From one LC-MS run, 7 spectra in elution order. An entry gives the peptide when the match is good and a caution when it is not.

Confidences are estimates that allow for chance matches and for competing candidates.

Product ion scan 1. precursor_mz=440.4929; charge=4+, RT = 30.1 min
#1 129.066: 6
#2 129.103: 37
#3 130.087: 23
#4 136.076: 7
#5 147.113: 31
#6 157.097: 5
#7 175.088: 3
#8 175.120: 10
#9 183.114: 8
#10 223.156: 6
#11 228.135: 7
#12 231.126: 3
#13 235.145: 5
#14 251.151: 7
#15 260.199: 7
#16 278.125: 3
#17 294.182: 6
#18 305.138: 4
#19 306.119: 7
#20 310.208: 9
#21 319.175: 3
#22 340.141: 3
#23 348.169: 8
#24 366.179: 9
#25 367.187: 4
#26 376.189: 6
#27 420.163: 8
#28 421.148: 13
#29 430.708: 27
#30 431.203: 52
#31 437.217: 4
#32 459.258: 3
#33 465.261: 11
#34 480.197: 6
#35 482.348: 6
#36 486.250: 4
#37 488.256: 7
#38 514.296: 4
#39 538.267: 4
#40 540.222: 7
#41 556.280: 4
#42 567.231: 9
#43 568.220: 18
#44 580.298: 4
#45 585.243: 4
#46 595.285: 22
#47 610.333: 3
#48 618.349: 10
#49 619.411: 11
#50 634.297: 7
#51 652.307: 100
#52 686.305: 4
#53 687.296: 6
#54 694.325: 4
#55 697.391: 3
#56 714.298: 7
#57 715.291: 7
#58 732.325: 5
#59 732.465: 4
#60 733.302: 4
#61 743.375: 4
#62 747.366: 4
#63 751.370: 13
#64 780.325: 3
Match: HLDPIRENLGKHW(+15.99)K - long shot; alternatively HLDPIRENLGKH(+15.99)WK - long shot
Same sequence; the site is what is uncertain.
Identified fragments (best match):
#1 129.066: 6 [unknown]
#2 129.103: 37 [y1-18]
#3 130.087: 23 [y1-17]
#4 136.076: 7 [unknown]
#5 147.113: 31 [y1]
#6 157.097: 5 [unknown]
#7 175.088: 3 [unknown]
#8 175.120: 10 [unknown]
#9 183.114: 8 [unknown]
#10 223.156: 6 [a2]
#11 228.135: 7 [unknown]
#12 231.126: 3 [unknown]
#13 235.145: 5 [unknown]
#14 251.151: 7 [b2]
#15 260.199: 7 [unknown]
#16 278.125: 3 [unknown]
#17 294.182: 6 [unknown]
#18 305.138: 4 [unknown]
#19 306.119: 7 [unknown]
#20 310.208: 9 [unknown]
#21 319.175: 3 [unknown]
#22 340.141: 3 [unknown]
#23 348.169: 8 [b3-18]
#24 366.179: 9 [b3]
#25 367.187: 4 [unknown]
#26 376.189: 6 [unknown]
#27 420.163: 8 [unknown]
#28 421.148: 13 [unknown]
#29 430.708: 27 [unknown]
#30 431.203: 52 [unknown]
#31 437.217: 4 [unknown]
#32 459.258: 3 [unknown]
#33 465.261: 11 [y11^3]
#34 480.197: 6 [unknown]
#35 482.348: 6 [unknown]
#36 486.250: 4 [y3]
#37 488.256: 7 [b8^2]
#38 514.296: 4 [unknown]
#39 538.267: 4 [unknown]
#40 540.222: 7 [unknown]
#41 556.280: 4 [unknown]
#42 567.231: 9 [unknown]
#43 568.220: 18 [unknown]
#44 580.298: 4 [unknown]
#45 585.243: 4 [unknown]
#46 595.285: 22 [unknown]
#47 610.333: 3 [unknown]
#48 618.349: 10 [unknown]
#49 619.411: 11 [unknown]
#50 634.297: 7 [unknown]
#51 652.307: 100 [unknown]
#52 686.305: 4 [unknown]
#53 687.296: 6 [unknown]
#54 694.325: 4 [unknown]
#55 697.391: 3 [y11^2]
#56 714.298: 7 [unknown]
#57 715.291: 7 [unknown]
#58 732.325: 5 [unknown]
#59 732.465: 4 [unknown]
#60 733.302: 4 [unknown]
#61 743.375: 4 [unknown]
#62 747.366: 4 [unknown]
#63 751.370: 13 [unknown]
#64 780.325: 3 [unknown]

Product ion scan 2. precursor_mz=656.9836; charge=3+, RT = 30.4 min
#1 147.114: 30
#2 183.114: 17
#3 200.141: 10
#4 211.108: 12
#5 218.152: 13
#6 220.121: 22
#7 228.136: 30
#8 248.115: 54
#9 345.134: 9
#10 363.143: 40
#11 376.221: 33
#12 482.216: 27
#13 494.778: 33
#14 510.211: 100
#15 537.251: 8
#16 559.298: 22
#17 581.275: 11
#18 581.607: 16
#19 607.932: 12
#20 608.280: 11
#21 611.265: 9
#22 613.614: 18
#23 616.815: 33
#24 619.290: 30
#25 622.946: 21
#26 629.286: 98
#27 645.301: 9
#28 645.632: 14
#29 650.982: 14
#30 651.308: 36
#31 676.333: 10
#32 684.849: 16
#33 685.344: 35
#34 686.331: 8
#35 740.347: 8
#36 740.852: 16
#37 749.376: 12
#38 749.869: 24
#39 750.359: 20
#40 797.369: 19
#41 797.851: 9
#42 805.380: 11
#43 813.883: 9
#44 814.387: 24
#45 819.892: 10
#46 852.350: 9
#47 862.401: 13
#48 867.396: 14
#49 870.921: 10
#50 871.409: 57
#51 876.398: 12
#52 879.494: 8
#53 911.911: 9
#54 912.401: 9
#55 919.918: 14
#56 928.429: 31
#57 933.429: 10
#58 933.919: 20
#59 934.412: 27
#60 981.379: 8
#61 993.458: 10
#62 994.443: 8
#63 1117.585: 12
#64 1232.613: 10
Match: LNNEEHN(+0.98)ELREVDGTAK - near certain
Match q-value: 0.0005
Order not shown by the fragments: L9-D13, G14-T15
Identified fragments:
#1 147.114: 30 [y1]
#2 183.114: 17 [unknown]
#3 200.141: 10 [a2]
#4 211.108: 12 [b2-17]
#5 218.152: 13 [y2]
#6 220.121: 22 [unknown]
#7 228.136: 30 [b2]
#8 248.115: 54 [unknown]
#9 345.134: 9 [unknown]
#10 363.143: 40 [unknown]
#11 376.221: 33 [y4]
#12 482.216: 27 [unknown]
#13 494.778: 33 [y9^2]
#14 510.211: 100 [unknown]
#15 537.251: 8 [unknown]
#16 559.298: 22 [y10^2]
#17 581.275: 11 [y15^3]
#18 581.607: 16 [y15^3 iso1]
#19 607.932: 12 [unknown]
#20 608.280: 11 [unknown]
#21 611.265: 9 [unknown]
#22 613.614: 18 [unknown]
#23 616.815: 33 [y11^2]
#24 619.290: 30 [y16^3]
#25 622.946: 21 [unknown]
#26 629.286: 98 [unknown]
#27 645.301: 9 [unknown]
#28 645.632: 14 [unknown]
#29 650.982: 14 [prec-18^3]
#30 651.308: 36 [prec-17^3]
#31 676.333: 10 [y12-18^2]
#32 684.849: 16 [unknown]
#33 685.344: 35 [y12^2]
#34 686.331: 8 [unknown]
#35 740.347: 8 [unknown]
#36 740.852: 16 [y13-18^2]
#37 749.376: 12 [unknown]
#38 749.869: 24 [y13^2]
#39 750.359: 20 [unknown]
#40 797.369: 19 [b13^2]
#41 797.851: 9 [unknown]
#42 805.380: 11 [y14-18^2]
#43 813.883: 9 [unknown]
#44 814.387: 24 [y14^2]
#45 819.892: 10 [unknown]
#46 852.350: 9 [b7]
#47 862.401: 13 [y15-18^2]
#48 867.396: 14 [b15-18^2]
#49 870.921: 10 [unknown]
#50 871.409: 57 [y15^2]
#51 876.398: 12 [b15^2]
#52 879.494: 8 [unknown]
#53 911.911: 9 [b16^2]
#54 912.401: 9 [unknown]
#55 919.918: 14 [y16-17^2]
#56 928.429: 31 [y16^2]
#57 933.429: 10 [unknown]
#58 933.919: 20 [unknown]
#59 934.412: 27 [unknown]
#60 981.379: 8 [unknown]
#61 993.458: 10 [unknown]
#62 994.443: 8 [unknown]
#63 1117.585: 12 [y10]
#64 1232.613: 10 [y11]

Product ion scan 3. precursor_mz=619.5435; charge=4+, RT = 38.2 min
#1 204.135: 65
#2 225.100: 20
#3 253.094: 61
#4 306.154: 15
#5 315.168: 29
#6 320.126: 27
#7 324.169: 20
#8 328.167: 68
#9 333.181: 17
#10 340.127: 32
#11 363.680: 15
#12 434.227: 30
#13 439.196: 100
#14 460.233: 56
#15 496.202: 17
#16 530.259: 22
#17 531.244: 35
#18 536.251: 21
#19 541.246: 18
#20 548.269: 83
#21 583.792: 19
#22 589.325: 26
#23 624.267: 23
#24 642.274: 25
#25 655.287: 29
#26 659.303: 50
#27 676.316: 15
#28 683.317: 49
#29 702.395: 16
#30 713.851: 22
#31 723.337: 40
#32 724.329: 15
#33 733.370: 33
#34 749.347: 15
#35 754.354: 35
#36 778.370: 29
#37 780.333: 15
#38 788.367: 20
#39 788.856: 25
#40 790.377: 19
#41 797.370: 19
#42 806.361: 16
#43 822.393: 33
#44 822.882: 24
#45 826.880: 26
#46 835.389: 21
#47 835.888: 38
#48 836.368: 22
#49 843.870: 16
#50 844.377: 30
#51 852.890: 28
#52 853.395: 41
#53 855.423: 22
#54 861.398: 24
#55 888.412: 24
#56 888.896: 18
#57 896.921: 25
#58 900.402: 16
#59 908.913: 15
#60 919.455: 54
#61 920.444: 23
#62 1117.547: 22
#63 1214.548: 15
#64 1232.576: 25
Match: none found

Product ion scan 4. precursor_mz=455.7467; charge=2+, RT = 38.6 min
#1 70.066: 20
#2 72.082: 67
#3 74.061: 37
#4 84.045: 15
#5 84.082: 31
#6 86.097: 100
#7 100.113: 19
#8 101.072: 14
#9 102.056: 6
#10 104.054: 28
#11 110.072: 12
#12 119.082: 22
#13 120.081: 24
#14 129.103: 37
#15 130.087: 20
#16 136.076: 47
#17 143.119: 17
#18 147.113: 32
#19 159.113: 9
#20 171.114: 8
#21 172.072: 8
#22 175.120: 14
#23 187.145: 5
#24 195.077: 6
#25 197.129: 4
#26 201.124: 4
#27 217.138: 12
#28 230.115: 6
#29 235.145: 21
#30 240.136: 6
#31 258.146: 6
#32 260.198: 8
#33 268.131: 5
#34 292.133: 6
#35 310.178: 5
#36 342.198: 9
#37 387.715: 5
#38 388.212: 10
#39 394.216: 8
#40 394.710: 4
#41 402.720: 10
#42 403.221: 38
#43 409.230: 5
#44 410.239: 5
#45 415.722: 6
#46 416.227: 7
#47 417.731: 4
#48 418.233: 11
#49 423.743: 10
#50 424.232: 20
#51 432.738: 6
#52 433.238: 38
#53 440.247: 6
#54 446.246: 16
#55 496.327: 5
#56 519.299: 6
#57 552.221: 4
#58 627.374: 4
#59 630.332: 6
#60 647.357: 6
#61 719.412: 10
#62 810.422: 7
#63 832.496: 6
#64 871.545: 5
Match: GN(-17.03)LM(+15.99)HVLK - toss-up; alternatively VYQMLQK via the M+1 peak - long shot
More than one sequence is compatible with the scan.
Identified fragments (best match):
#1 70.066: 20 [unknown]
#2 72.082: 67 [immonium V]
#3 74.061: 37 [unknown]
#4 84.045: 15 [unknown]
#5 84.082: 31 [immonium K-17]
#6 86.097: 100 [immonium L/I]
#7 100.113: 19 [unknown]
#8 101.072: 14 [unknown]
#9 102.056: 6 [unknown]
#10 104.054: 28 [immonium M]
#11 110.072: 12 [immonium H]
#12 119.082: 22 [unknown]
#13 120.081: 24 [unknown]
#14 129.103: 37 [y1-18]
#15 130.087: 20 [y1-17]
#16 136.076: 47 [unknown]
#17 143.119: 17 [unknown]
#18 147.113: 32 [y1]
#19 159.113: 9 [unknown]
#20 171.114: 8 [unknown]
#21 172.072: 8 [unknown]
#22 175.120: 14 [unknown]
#23 187.145: 5 [unknown]
#24 195.077: 6 [unknown]
#25 197.129: 4 [unknown]
#26 201.124: 4 [unknown]
#27 217.138: 12 [unknown]
#28 230.115: 6 [unknown]
#29 235.145: 21 [unknown]
#30 240.136: 6 [a3]
#31 258.146: 6 [unknown]
#32 260.198: 8 [y2]
#33 268.131: 5 [b3]
#34 292.133: 6 [unknown]
#35 310.178: 5 [unknown]
#36 342.198: 9 [unknown]
#37 387.715: 5 [unknown]
#38 388.212: 10 [unknown]
#39 394.216: 8 [unknown]
#40 394.710: 4 [unknown]
#41 402.720: 10 [unknown]
#42 403.221: 38 [unknown]
#43 409.230: 5 [unknown]
#44 410.239: 5 [unknown]
#45 415.722: 6 [unknown]
#46 416.227: 7 [unknown]
#47 417.731: 4 [unknown]
#48 418.233: 11 [unknown]
#49 423.743: 10 [prec-64^2]
#50 424.232: 20 [unknown]
#51 432.738: 6 [unknown]
#52 433.238: 38 [unknown]
#53 440.247: 6 [unknown]
#54 446.246: 16 [unknown]
#55 496.327: 5 [y4]
#56 519.299: 6 [unknown]
#57 552.221: 4 [b5]
#58 627.374: 4 [unknown]
#59 630.332: 6 [unknown]
#60 647.357: 6 [unknown]
#61 719.412: 10 [unknown]
#62 810.422: 7 [unknown]
#63 832.496: 6 [unknown]
#64 871.545: 5 [unknown]

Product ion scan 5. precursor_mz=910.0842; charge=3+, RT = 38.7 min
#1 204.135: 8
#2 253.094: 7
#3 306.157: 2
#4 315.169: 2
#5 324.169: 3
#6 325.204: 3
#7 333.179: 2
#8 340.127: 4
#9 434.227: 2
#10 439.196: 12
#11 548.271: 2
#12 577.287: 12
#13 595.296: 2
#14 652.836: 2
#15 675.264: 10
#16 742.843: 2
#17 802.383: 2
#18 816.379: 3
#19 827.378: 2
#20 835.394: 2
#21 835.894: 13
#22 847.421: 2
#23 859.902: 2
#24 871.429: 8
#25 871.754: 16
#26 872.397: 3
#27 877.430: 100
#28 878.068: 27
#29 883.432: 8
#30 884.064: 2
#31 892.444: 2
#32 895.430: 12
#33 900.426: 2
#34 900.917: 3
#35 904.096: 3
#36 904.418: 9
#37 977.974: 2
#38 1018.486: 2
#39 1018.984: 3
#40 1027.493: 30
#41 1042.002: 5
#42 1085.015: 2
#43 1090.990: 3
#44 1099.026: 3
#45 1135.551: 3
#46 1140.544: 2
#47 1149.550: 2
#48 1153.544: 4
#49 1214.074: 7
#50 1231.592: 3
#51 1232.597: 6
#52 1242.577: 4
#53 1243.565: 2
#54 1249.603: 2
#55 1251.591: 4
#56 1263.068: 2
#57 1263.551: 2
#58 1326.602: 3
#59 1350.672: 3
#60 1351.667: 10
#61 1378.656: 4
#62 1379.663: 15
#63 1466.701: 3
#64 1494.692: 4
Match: RVS(+79.97)HDPFAQQRPYENFQNTEGK - very likely
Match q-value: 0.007
Order not shown by the fragments: R1-S3, P6-R11, P12-Q17, G21-K22
Identified fragments:
#1 204.135: 8 [y2]
#2 253.094: 7 [internal HD]
#3 306.157: 2 [unknown]
#4 315.169: 2 [y3-18]
#5 324.169: 3 [unknown]
#6 325.204: 3 [b3-98]
#7 333.179: 2 [y3]
#8 340.127: 4 [unknown]
#9 434.227: 2 [y4]
#10 439.196: 12 [unknown]
#11 548.271: 2 [y5]
#12 577.287: 12 [b5-98]
#13 595.296: 2 [unknown]
#14 652.836: 2 [b11-98^2]
#15 675.264: 10 [b5]
#16 742.843: 2 [unknown]
#17 802.383: 2 [unknown]
#18 816.379: 3 [unknown]
#19 827.378: 2 [unknown]
#20 835.394: 2 [unknown]
#21 835.894: 13 [unknown]
#22 847.421: 2 [b14-98^2]
#23 859.902: 2 [unknown]
#24 871.429: 8 [unknown]
#25 871.754: 16 [unknown]
#26 872.397: 3 [unknown]
#27 877.430: 100 [prec-98^3]
#28 878.068: 27 [unknown]
#29 883.432: 8 [unknown]
#30 884.064: 2 [unknown]
#31 892.444: 2 [b8-98]
#32 895.430: 12 [unknown]
#33 900.426: 2 [unknown]
#34 900.917: 3 [unknown]
#35 904.096: 3 [unknown]
#36 904.418: 9 [prec-17^3]
#37 977.974: 2 [b16-98^2]
#38 1018.486: 2 [y17-18^2]
#39 1018.984: 3 [y17-17^2]
#40 1027.493: 30 [y17^2]
#41 1042.002: 5 [b17-98^2]
#42 1085.015: 2 [y18^2]
#43 1090.990: 3 [b17^2]
#44 1099.026: 3 [b18-98^2]
#45 1135.551: 3 [unknown]
#46 1140.544: 2 [unknown]
#47 1149.550: 2 [b19-98^2]
#48 1153.544: 4 [y19^2]
#49 1214.074: 7 [b20-98^2]
#50 1231.592: 3 [unknown]
#51 1232.597: 6 [unknown]
#52 1242.577: 4 [b21-98^2]
#53 1243.565: 2 [unknown]
#54 1249.603: 2 [unknown]
#55 1251.591: 4 [unknown]
#56 1263.068: 2 [b20^2]
#57 1263.551: 2 [unknown]
#58 1326.602: 3 [y11]
#59 1350.672: 3 [unknown]
#60 1351.667: 10 [unknown]
#61 1378.656: 4 [unknown]
#62 1379.663: 15 [unknown]
#63 1466.701: 3 [unknown]
#64 1494.692: 4 [unknown]

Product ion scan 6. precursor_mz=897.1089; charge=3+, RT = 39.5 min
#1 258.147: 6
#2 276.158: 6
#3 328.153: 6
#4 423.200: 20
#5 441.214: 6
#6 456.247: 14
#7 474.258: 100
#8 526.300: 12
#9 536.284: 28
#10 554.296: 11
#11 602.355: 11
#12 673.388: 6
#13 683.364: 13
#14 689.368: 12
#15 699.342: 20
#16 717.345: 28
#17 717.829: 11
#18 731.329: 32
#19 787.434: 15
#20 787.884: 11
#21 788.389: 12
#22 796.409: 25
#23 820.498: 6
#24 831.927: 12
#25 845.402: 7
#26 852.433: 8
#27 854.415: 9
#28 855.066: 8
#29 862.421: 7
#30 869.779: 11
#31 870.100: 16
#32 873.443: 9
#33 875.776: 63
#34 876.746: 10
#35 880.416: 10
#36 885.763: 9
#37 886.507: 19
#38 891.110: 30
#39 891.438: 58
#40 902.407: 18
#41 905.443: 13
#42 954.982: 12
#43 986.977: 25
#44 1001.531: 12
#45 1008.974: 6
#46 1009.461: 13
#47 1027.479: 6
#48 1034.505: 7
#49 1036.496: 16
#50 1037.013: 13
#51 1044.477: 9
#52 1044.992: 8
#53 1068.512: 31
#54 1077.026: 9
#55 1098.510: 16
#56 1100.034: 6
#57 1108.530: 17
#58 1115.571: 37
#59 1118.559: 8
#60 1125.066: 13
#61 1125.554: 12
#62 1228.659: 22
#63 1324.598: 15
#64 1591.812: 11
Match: KN(-17.03)GGTLYYM(+15.99)APEHLNDVNAKPTEK - likely
Identified fragments:
#1 258.147: 6 [y2-18]
#2 276.158: 6 [y2]
#3 328.153: 6 [internal PTE]
#4 423.200: 20 [b5-18]
#5 441.214: 6 [b5]
#6 456.247: 14 [y4-18]
#7 474.258: 100 [y4]
#8 526.300: 12 [a6]
#9 536.284: 28 [b6-18]
#10 554.296: 11 [b6]
#11 602.355: 11 [y5]
#12 673.388: 6 [y6]
#13 683.364: 13 [y12^2]
#14 689.368: 12 [unknown]
#15 699.342: 20 [b7-18]
#16 717.345: 28 [unknown]
#17 717.829: 11 [unknown]
#18 731.329: 32 [b13^2]
#19 787.434: 15 [y7]
#20 787.884: 11 [b14^2]
#21 788.389: 12 [b14^2 iso1]
#22 796.409: 25 [y14^2]
#23 820.498: 6 [unknown]
#24 831.927: 12 [y15^2]
#25 845.402: 7 [unknown]
#26 852.433: 8 [a8]
#27 854.415: 9 [unknown]
#28 855.066: 8 [unknown]
#29 862.421: 7 [b8-18]
#30 869.779: 11 [unknown]
#31 870.100: 16 [unknown]
#32 873.443: 9 [y16-64^2]
#33 875.776: 63 [prec-64^3]
#34 876.746: 10 [unknown]
#35 880.416: 10 [b8]
#36 885.763: 9 [unknown]
#37 886.507: 19 [y8]
#38 891.110: 30 [prec-18^3]
#39 891.438: 58 [prec-17^3]
#40 902.407: 18 [b16^2]
#41 905.443: 13 [y16^2]
#42 954.982: 12 [y17-64^2]
#43 986.977: 25 [y17^2]
#44 1001.531: 12 [y9]
#45 1008.974: 6 [b18^2]
#46 1009.461: 13 [b9-18]
#47 1027.479: 6 [unknown]
#48 1034.505: 7 [b10-64]
#49 1036.496: 16 [unknown]
#50 1037.013: 13 [unknown]
#51 1044.477: 9 [b19^2]
#52 1044.992: 8 [unknown]
#53 1068.512: 31 [y18^2]
#54 1077.026: 9 [unknown]
#55 1098.510: 16 [b10]
#56 1100.034: 6 [b20-17^2]
#57 1108.530: 17 [b20^2]
#58 1115.571: 37 [y10]
#59 1118.559: 8 [unknown]
#60 1125.066: 13 [y19^2]
#61 1125.554: 12 [unknown]
#62 1228.659: 22 [y11]
#63 1324.598: 15 [b12]
#64 1591.812: 11 [y14]

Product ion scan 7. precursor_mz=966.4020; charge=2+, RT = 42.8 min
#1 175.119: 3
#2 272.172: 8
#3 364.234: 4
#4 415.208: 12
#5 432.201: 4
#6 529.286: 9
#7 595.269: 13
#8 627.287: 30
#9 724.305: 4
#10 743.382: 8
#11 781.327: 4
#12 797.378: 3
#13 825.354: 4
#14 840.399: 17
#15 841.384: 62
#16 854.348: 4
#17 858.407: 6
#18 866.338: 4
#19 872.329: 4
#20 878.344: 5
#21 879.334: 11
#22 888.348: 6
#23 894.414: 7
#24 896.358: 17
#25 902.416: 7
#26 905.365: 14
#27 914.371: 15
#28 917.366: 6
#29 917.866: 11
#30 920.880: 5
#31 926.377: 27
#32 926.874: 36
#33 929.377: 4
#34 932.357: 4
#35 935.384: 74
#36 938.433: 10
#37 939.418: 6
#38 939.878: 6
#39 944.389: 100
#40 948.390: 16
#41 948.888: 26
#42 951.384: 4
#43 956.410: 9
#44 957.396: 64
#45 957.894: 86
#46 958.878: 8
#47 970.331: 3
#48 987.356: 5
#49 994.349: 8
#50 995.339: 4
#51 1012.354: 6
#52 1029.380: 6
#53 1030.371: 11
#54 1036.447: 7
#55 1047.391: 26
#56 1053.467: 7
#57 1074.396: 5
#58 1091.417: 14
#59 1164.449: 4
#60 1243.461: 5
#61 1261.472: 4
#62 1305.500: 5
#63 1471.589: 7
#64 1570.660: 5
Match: SGNRPDVDDITEYC(+57.02)PR, carrying a calcium ion in place of two protons (+37.947 Da) at an undetermined site - very likely
Identified fragments:
#1 175.119: 3 [y1]
#2 272.172: 8 [y2]
#3 364.234: 4 [unknown]
#4 415.208: 12 [b4]
#5 432.201: 4 [y3]
#6 529.286: 9 [unknown]
#7 595.269: 13 [y4]
#8 627.287: 30 [b6]
#9 724.305: 4 [y5]
#10 743.382: 8 [unknown]
#11 781.327: 4 [unknown]
#12 797.378: 3 [unknown]
#13 825.354: 4 [y6]
#14 840.399: 17 [unknown]
#15 841.384: 62 [b8]
#16 854.348: 4 [unknown]
#17 858.407: 6 [unknown]
#18 866.338: 4 [unknown]
#19 872.329: 4 [unknown]
#20 878.344: 5 [unknown]
#21 879.334: 11 [b15^2]
#22 888.348: 6 [unknown]
#23 894.414: 7 [unknown]
#24 896.358: 17 [unknown]
#25 902.416: 7 [unknown]
#26 905.365: 14 [unknown]
#27 914.371: 15 [y15-17^2]
#28 917.366: 6 [unknown]
#29 917.866: 11 [unknown]
#30 920.880: 5 [unknown]
#31 926.377: 27 [unknown]
#32 926.874: 36 [unknown]
#33 929.377: 4 [unknown]
#34 932.357: 4 [unknown]
#35 935.384: 74 [unknown]
#36 938.433: 10 [y7]
#37 939.418: 6 [unknown]
#38 939.878: 6 [unknown]
#39 944.389: 100 [unknown]
#40 948.390: 16 [unknown]
#41 948.888: 26 [unknown]
#42 951.384: 4 [unknown]
#43 956.410: 9 [unknown]
#44 957.396: 64 [prec-18^2]
#45 957.894: 86 [prec-17^2]
#46 958.878: 8 [unknown]
#47 970.331: 3 [unknown]
#48 987.356: 5 [unknown]
#49 994.349: 8 [b9]
#50 995.339: 4 [unknown]
#51 1012.354: 6 [unknown]
#52 1029.380: 6 [unknown]
#53 1030.371: 11 [unknown]
#54 1036.447: 7 [unknown]
#55 1047.391: 26 [unknown]
#56 1053.467: 7 [unknown]
#57 1074.396: 5 [y8-17]
#58 1091.417: 14 [y8]
#59 1164.449: 4 [unknown]
#60 1243.461: 5 [unknown]
#61 1261.472: 4 [unknown]
#62 1305.500: 5 [y10]
#63 1471.589: 7 [unknown]
#64 1570.660: 5 [unknown]

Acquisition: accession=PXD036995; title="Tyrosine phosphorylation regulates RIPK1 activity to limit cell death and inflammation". Taxonomy: Homo sapiens. The study asks how tyrosine phosphorylation of RIPK1 regulates TNF-induced cell death and inflammation. For the proteomics part, Flag-tagged human RIPK1 was overexpressed in HEK293T cells and immunoprecipitated to identify associated proteins, including candidate kinases, by LC-MS/MS of excised gel bands. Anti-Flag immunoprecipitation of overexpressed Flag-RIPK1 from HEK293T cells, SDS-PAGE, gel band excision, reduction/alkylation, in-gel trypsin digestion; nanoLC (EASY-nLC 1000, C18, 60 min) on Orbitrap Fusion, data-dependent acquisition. Recorded for this sample: strain: HEK293T; material: cells; genotype: overexpression of Flag-tagged human RIPK1; treatment: anti-Flag pull-down of Flag-RIPK1; extract: anti-Flag immunoprecipitate, in-gel tryptic digest. Enzyme: trypsin. These are HCD spectra acquired on Orbitrap Fusion.